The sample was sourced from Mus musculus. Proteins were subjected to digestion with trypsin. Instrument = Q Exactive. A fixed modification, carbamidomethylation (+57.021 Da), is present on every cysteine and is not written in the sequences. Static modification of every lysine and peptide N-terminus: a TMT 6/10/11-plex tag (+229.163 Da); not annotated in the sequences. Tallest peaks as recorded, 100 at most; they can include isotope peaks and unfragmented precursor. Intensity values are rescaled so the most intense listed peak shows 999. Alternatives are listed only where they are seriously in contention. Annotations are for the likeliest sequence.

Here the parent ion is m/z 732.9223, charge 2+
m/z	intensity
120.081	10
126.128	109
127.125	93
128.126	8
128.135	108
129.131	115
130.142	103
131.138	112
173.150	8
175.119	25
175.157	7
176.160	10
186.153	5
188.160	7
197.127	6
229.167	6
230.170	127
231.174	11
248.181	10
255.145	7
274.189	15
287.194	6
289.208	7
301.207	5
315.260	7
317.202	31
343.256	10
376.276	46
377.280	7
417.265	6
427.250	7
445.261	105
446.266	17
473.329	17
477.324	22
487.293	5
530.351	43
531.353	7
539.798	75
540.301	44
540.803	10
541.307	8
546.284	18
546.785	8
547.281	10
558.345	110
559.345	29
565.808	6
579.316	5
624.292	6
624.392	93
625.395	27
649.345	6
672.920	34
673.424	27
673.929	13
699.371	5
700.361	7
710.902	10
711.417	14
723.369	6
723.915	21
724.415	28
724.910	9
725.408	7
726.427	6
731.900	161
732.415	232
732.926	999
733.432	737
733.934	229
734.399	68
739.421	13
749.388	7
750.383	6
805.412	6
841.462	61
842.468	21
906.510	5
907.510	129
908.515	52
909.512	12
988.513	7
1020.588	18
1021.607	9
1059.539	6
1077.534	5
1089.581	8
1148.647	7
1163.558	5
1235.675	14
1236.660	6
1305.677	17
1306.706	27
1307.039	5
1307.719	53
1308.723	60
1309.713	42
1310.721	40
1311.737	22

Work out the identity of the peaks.
m/z 376.276: y(1)
m/z 477.324: y(2)
m/z 624.392: y(3)
m/z 739.421: y(4)
m/z 907.510: y(6)
m/z 1020.588: y(7)
m/z 1148.647: y(8)
m/z 317.202: b(1)
m/z 445.261: b(2)
m/z 558.345: b(3)
m/z 841.462: b(6)
m/z 1089.581: b(8)
m/z 427.250: b(2)-H2O
m/z 289.208: a(1)
m/z 417.265: a(2)
m/z 530.351: a(3)
m/z 723.915: precursor-H2O^2
m/z 724.415: precursor-NH3^2
m/z 732.926: precursor^2
m/z 120.081: immonium F
m/z 230.170: cleaved tag
m/z 126.128: reporter ion
m/z 127.125: reporter ion
m/z 128.126: reporter ion
m/z 128.135: reporter ion
m/z 129.131: reporter ion
m/z 130.142: reporter ion
m/z 131.138: reporter ion
m/z 231.174: cleaved tag iso1
m/z 377.280: y(1) iso1
m/z 446.266: b(2) iso1
m/z 531.353: a(3) iso1
m/z 559.345: b(3) iso1
m/z 625.395: y(3) iso1
m/z 724.910: precursor-NH3^2 iso1
m/z 725.408: precursor-NH3^2 iso2
m/z 733.432: precursor^2 iso1
m/z 733.934: precursor^2 iso2
m/z 842.468: b(6) iso1
m/z 908.515: y(6) iso1
m/z 909.512: y(6) iso2

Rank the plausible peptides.
SQLPADFTK
Chance of being right: 0.99

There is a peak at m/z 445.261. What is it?
The ion b(2) accounts for m/z 445.261: the first 2 residues (SQ), charge 1+.

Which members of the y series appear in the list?
y1, y2, y3, y4, y6, y7 and y8.